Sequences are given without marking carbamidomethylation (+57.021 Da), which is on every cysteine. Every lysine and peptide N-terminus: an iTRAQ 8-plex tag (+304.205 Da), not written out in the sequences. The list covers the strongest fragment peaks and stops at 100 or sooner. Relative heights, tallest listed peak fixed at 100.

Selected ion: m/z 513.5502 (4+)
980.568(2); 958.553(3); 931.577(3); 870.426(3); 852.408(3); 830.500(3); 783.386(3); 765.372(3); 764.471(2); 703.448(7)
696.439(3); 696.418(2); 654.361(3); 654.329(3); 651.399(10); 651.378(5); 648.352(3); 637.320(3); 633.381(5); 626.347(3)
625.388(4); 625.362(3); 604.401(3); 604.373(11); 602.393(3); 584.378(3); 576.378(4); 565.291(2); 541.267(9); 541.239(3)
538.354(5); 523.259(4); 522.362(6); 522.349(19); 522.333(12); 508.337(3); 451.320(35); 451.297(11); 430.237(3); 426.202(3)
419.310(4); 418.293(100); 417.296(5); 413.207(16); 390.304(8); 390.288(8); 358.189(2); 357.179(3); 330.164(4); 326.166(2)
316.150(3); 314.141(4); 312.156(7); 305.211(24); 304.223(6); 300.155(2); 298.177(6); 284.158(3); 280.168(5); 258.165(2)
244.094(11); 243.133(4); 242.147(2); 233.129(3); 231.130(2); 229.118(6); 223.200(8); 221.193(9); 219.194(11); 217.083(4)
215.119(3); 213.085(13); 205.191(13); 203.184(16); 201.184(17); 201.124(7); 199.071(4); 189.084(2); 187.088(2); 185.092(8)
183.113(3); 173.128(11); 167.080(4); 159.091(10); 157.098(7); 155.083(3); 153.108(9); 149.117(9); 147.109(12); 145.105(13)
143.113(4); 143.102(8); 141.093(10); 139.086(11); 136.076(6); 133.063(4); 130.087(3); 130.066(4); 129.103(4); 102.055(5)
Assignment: IPSLDQLESIEAK - 0.99
Modifications: only the fixed ones
Precursor error: -2.7 ppm
Bonds covered: 9 of 12
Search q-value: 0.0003
Protein: Transporter (SLC6A19, A0ABI7VQ51)
Location: 15-27
Taxon: Felis catus
Stretches of unproven order: P2-S3, L4-D5, E8-S9
Annotated peaks:
y1	451.320
y2	522.349
y3	651.399
y4	764.471
y6	980.568
b1	418.293
b3	602.393
b5	830.500
b6	958.553
y3-H2O	633.381
b3-H2O	584.378
a1	390.304
int(PSL-H2O)	280.168
int(PSL)	298.177
int(SLD)	316.150
int(LDQ)	357.179
int(PSLD)	413.207
E immonium	102.055
intact tag	305.211

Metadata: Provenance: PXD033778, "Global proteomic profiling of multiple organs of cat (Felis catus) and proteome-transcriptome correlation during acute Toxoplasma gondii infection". Sample origin: Felis catus. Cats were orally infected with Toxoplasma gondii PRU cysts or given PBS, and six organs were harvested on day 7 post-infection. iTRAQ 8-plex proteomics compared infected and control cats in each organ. Recorded for this sample: time: 7 days post-infection. Proteolysis was carried out with trypsin. The instrument was TripleTOF 5600.